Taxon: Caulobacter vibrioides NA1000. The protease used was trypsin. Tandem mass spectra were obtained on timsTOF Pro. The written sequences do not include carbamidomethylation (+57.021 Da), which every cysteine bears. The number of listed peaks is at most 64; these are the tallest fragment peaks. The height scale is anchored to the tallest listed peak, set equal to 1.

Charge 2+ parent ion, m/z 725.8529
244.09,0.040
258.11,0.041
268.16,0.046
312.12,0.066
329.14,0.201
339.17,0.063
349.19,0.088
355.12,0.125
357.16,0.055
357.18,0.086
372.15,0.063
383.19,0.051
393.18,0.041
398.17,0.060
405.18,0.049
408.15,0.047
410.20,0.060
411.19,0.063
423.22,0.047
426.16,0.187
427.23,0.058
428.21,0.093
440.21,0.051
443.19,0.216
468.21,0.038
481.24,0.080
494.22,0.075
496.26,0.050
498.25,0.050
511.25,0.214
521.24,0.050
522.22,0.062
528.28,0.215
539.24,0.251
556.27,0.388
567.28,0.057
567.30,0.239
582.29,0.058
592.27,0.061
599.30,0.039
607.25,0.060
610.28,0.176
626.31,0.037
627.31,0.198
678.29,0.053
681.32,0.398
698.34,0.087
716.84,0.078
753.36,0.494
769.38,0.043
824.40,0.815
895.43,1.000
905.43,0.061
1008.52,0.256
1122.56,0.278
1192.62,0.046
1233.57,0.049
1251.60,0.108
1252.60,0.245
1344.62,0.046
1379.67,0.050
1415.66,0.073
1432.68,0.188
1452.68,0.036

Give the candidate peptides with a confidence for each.
  AQENLAAADAFMAK, 99%

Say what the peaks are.
349.19  y3
496.26  y4
567.30  y5
753.36  y7
824.40  y8
895.43  y9
1008.52  y10
1122.56  y11
1251.60  y12
626.31  y12 2+
1379.67  y13
329.14  b3
443.19  b4
556.27  b5
627.31  b6
698.34  b7
769.38  b8
1233.57  b12
312.12  b3-NH3
426.16  b4-NH3
539.24  b5-NH3
610.28  b6-NH3
681.32  b7-NH3
528.28  a5
716.84  p-H2O 2+
244.09  internal EN
258.11  internal QE
339.17  internal ENL-H2O
357.18  internal ENL
372.15  internal QEN
405.18  internal ADAF
428.21  internal ENLA

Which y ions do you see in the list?
y3, y4, y5, y7, y8, y9, y10, y11, y12 and y13.

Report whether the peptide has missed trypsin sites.
Zero.

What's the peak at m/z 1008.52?
The peak at m/z 1008.52 belongs to y10, i.e. the last 10 residues (LAAADAFMAK), charge 1+.

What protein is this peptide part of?
Peptidyl-prolyl cis-trans isomerase (CCNA_03751, A0A0H3CFU0), residues 31 to 44.